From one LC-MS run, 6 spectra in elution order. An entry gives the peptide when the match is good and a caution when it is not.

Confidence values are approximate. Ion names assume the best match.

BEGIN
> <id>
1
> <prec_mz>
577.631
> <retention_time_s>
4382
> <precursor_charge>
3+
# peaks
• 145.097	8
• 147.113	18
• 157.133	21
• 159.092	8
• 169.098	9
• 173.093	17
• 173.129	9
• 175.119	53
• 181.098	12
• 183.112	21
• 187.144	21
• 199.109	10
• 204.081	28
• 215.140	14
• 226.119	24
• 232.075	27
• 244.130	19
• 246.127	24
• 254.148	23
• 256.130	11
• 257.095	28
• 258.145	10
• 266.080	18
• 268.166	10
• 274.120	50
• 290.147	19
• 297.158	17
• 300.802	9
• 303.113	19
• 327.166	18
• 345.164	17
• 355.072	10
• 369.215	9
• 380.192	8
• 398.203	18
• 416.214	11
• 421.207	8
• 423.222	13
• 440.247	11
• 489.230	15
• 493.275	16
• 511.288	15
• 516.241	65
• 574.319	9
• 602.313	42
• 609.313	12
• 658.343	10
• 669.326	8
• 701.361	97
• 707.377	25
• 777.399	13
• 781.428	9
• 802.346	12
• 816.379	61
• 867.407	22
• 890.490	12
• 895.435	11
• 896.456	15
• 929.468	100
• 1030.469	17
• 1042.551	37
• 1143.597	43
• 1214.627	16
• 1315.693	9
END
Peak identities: 175.119 (y1), 290.147 (y2), 516.241 (y4), 701.361 (y5), 816.379 (y6), 929.468 (y7), 1042.551 (y8), 1143.597 (y9), 1214.627 (y10), 1315.693 (y11), 658.343 (y11^2), 274.120 (b2), 345.164 (b3), 246.127 (a2), 145.097 (int(AT-CO)), 173.093 (int(AT)), 187.144 (int(TI-CO)), 204.081 (int(C[+57.0215]A-CO)), 215.140 (int(TI)), 226.119 (int(AAT-H2O)), 232.075 (int(C[+57.0215]A)), 244.130 (int(AAT)), 303.113 (int(C[+57.0215]AA)), 398.203 (int(DK[+57.0215]P)), 511.288 (int(LDK[+57.0215]P))
Match: LC[+57.0215]AATATILDK[+57.0215]PEDR - strong, 90%
Protein: D-dopachrome decarboxylase (Ddt, P80254)

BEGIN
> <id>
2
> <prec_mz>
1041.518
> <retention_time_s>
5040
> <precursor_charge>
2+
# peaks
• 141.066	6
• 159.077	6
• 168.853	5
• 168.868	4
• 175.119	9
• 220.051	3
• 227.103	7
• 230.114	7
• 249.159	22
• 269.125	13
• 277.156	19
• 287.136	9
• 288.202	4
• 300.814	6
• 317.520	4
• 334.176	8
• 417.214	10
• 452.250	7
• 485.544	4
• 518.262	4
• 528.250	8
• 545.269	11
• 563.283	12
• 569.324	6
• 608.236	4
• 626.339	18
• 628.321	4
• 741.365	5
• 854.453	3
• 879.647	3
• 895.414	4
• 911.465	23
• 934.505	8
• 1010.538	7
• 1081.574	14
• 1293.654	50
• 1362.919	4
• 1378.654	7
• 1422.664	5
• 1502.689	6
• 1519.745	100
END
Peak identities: 175.119 (y1), 288.202 (y2), 626.339 (y5), 741.365 (y6), 854.453 (y7), 911.465 (y8), 1010.538 (y9), 1081.574 (y10), 1293.654 (y12), 1519.745 (y14), 277.156 (b2), 334.176 (b3), 563.283 (b5), 417.214 (b4-H2O), 545.269 (b5-H2O), 249.159 (a2), 141.066 (int(GT-H2O)), 159.077 (int(GT)), 227.103 (int(PE)), 230.114 (int(TQ)), 269.125 (int(GTQ-H2O)), 287.136 (int(GTQ))
Match: YLGTQPEPDAVGLDSGH[+57.0215]IR - moderate, 70%

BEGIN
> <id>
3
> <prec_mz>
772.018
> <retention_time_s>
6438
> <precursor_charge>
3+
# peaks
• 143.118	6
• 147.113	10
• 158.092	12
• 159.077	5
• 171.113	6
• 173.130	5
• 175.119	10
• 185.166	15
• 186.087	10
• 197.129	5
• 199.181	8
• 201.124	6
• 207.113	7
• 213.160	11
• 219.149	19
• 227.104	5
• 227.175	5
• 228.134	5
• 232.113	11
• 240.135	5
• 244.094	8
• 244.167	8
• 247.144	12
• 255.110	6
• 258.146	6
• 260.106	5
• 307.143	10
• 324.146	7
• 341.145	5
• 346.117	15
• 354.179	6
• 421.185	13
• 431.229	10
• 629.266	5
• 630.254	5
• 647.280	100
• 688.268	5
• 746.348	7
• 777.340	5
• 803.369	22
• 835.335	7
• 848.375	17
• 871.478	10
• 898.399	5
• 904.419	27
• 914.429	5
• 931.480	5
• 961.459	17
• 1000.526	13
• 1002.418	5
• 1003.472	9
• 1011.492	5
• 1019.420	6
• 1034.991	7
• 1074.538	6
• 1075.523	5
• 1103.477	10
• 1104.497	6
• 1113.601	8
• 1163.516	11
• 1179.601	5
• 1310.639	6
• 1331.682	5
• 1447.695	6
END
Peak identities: 147.113 (y1), 307.143 (y2), 421.185 (y3), 647.280 (y5), 324.146 (y5^2), 746.348 (y6), 803.369 (y7), 904.419 (y8), 1003.472 (y9), 1163.516 (y10), 186.087 (b2), 346.117 (b3), 688.268 (b6), 835.335 (b7), 629.266 (y5-H2O), 630.254 (y5-NH3), 1019.420 (b9-H2O), 158.092 (a2), 159.077 (int(TG)), 173.130 (int(VT-CO)), 197.129 (int(VP)), 201.124 (int(VT)), 227.104 (int(PE)), 232.113 (int(C[+57.0215]V-CO)), 240.135 (int(VTG-H2O)), 244.094 (int(DQ)), 258.146 (int(VTG)), 260.106 (int(C[+57.0215]V)), 341.145 (int(PEN))
Match: NAC[+57.0215]VDQFTTLC[+57.0215]VTGVPENC[+57.0215]K selected as M+1 - very strong, 99%
Protein: Xanthine dehydrogenase/oxidase (Xdh, P22985)

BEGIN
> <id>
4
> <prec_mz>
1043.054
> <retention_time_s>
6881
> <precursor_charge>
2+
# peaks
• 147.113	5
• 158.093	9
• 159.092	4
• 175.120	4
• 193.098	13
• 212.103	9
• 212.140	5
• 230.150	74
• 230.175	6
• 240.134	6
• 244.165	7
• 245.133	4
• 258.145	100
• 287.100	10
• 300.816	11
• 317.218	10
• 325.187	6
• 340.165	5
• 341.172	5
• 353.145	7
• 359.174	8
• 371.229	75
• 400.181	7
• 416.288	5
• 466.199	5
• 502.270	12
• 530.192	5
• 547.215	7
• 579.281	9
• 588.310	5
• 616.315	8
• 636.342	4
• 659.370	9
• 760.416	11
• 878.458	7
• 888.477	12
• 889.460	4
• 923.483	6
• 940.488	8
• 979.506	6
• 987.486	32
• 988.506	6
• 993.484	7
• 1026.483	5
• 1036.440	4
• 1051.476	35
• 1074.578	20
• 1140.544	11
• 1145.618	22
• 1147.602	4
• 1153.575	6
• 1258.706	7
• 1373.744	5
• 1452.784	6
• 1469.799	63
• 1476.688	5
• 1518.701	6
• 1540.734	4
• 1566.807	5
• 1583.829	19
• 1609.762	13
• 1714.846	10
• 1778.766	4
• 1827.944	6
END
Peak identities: 147.113 (y1), 317.218 (y3), 416.288 (y4), 659.370 (y6), 760.416 (y7), 888.477 (y8), 1074.578 (y10), 1145.618 (y11), 1258.706 (y12), 1469.799 (y14), 1583.829 (y15), 1827.944 (y17), 258.145 (b2), 371.229 (b3), 502.270 (b4), 616.315 (b5), 940.488 (b8), 1452.784 (y14-NH3), 1566.807 (y15-NH3), 240.134 (b2-H2O), 230.150 (a2), 212.103 (int(NP)), 245.133 (int(LM)), 325.187 (int(PNI)), 359.174 (int(LMN)), 400.181 (int(NEVG))
Match: [+57.0215]-TVLMNPNIASVQTNEVGLK - moderate, 70%

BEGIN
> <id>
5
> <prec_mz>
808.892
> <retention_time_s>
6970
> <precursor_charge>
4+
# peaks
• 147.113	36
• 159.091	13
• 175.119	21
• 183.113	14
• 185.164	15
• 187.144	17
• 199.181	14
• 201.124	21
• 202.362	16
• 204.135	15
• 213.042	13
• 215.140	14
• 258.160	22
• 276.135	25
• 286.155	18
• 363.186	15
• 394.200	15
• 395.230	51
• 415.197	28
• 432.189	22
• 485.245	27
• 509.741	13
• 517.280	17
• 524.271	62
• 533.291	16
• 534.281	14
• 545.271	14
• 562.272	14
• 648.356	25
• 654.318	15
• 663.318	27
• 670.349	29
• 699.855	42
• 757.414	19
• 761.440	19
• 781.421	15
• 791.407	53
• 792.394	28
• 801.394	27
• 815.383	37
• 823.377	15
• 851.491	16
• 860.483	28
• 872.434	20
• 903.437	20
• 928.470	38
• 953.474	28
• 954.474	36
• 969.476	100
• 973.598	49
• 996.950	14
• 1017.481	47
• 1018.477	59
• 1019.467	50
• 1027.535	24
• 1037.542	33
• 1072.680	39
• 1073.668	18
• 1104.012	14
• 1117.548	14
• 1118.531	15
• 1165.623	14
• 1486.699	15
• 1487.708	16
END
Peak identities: 147.113 (y1), 533.291 (y5), 670.349 (y6), 801.394 (y7), 872.434 (y8), 969.476 (y9), 485.245 (y9^2), 1486.699 (y14), 815.383 (b6), 928.470 (b7), 1027.535 (b8), 524.271 (b4-H2O), 1487.708 (y14+i)
Match: FLSH[+57.0215]C[+57.0215]LLVTLAC[+57.0215]HHPGDFTPAMHASLDK - very weak, 20%; alternatively [+57.0215]-FLSHC[+57.0215]LLVTLAC[+57.0215]HHPGDFTPAMHASLDK - very weak, 15%
Positional isomers that this scan does not fully resolve.

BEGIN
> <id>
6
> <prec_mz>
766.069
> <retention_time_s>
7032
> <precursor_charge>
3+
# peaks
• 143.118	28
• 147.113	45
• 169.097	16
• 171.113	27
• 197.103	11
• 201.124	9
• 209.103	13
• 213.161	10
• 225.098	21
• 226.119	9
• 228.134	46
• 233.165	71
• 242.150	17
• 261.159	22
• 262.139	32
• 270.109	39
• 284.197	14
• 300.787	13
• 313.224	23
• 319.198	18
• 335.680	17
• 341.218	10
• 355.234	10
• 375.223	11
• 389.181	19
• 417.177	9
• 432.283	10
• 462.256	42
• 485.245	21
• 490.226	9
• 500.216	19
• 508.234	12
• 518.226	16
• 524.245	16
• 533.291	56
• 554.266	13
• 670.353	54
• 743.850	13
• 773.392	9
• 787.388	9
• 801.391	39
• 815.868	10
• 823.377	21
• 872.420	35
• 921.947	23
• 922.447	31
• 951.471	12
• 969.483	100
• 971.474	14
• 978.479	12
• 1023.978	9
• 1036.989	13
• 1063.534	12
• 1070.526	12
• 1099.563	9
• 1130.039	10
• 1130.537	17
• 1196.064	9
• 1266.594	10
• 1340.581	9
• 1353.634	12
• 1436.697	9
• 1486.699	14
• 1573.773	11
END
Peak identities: 147.113 (y1), 319.198 (y3), 432.283 (y4), 1266.594 (y10), 1353.634 (y11), 815.868 (y13^2), 872.420 (y14^2), 921.947 (y15^2), 978.479 (y16^2), 1063.534 (y18^2), 171.113 (b2), 228.134 (b3), 341.218 (b4), 969.483 (y16-H2O^2), 143.118 (a2), 313.224 (a4), 242.150 (int(AGL)), 284.197 (int(GLL)), 355.234 (int(AGLL)), 922.447 (y15^2+i)
Match: VAGLLVLNYSHD[-18.0106]YNHWLATK - moderate, 75%; alternatively VAGLLVLNYS[-18.0106]HDYNHWLATK - very weak, 10%
Positional isomers that this scan does not fully resolve.

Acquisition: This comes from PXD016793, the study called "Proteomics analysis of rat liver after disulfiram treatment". Species sampled: Rattus norvegicus. The study asks how long-term dietary disulfiram changes the liver proteome in relation to its anti-obesity effects. Male Sprague-Dawley rats were fed standard diet alone or supplemented with a low or high dose of disulfiram for 12 weeks (8 per group). Livers were analysed by label-free proteomics. Recorded for this sample: strain: Sprague-Dawley; material: liver; treatment: disulfiram; dose: 100 mg/kg body weight; medium: standard diet; time: 12 weeks. Proteolysis was carried out with trypsin. Fragment spectra were generated by HCD and measured on Q Exactive.